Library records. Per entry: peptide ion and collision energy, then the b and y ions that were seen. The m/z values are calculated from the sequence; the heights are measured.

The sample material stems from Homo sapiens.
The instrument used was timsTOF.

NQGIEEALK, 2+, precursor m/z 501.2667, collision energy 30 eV
[243.109, 22%] b2
[260.197, 24%] y2
[300.130, 33%] b3
[331.234, 23%] y3
[460.277, 26%] y4
[542.257, 18%] b5
[589.319, 100%] y5
[671.299, 20%] b6
[702.403, 34%] y6
[759.425, 88%] y7
[887.483, 31%] y8

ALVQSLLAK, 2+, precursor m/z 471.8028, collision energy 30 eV
[331.234, 47%] y3
[444.318, 12%] y4
[531.350, 100%] y5
[659.409, 13%] y6
[758.477, 86%] y7
[871.561, 34%] y8

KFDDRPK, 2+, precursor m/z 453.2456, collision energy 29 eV
[400.267, 62%] y3
[506.225, 36%] b4
[515.294, 63%] y4
[630.321, 34%] y5
[759.378, 22%] b6
[777.389, 100%] y6

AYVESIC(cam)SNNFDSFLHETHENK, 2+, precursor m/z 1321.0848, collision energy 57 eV
[463.219, 48%] b4
[527.257, 100%] y4
[628.305, 9%] y5
[1007.490, 25%] y8
[1241.591, 36%] y10